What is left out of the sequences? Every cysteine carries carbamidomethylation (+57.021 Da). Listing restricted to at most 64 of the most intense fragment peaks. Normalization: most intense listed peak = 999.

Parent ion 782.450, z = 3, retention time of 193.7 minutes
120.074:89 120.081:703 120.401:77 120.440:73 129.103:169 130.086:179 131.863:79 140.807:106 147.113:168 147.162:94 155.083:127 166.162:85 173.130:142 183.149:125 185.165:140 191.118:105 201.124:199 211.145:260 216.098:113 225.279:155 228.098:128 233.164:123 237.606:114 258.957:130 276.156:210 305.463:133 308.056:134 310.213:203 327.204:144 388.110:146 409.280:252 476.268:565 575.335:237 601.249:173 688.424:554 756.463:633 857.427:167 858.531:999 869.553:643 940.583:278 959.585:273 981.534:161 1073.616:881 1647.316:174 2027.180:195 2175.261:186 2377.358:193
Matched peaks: y1 +K at 147.113 | y2 +E at 276.156 | y4 +SL at 476.268 | y5 +V at 575.335 | y6 +I at 688.424 | y8 +GL at 858.531 | y9 +T at 959.585 | y10 +N at 1073.616 | b2 +LP at 211.145 | b7 at 756.463 | b8 +I at 869.553 | b9 +A at 940.583 | y1-H2O at 129.103 | y1-NH3 at 130.086 | a2 at 183.149 | int. SL-CO at 173.130 | int. SL at 201.124 | int. NT at 216.098 | int. PLV at 310.213 | int. PLVV at 409.280 | imm(F) at 120.081
Proposed peptide: LPLVVSFIASSSANTGLIVSLEK
Confidence: 98%
Modified residues: none; Elemental formula: C107H181N25O33; Theoretical neutral mass: 2344.3254 Da; Protein: Ragulator complex protein LAMTOR3 (LAMTOR3, Q9UHA4); Protein's organism: Homo sapiens; Measured neutral mass: 2344.328 Da

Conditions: The sample material stems from Homo sapiens. The sample: run type: fraction series; strain: HEK293; material: cells; dose: 250 µg peptide; fraction: 03. Digestion was done with trypsin. Fragmented using HCD.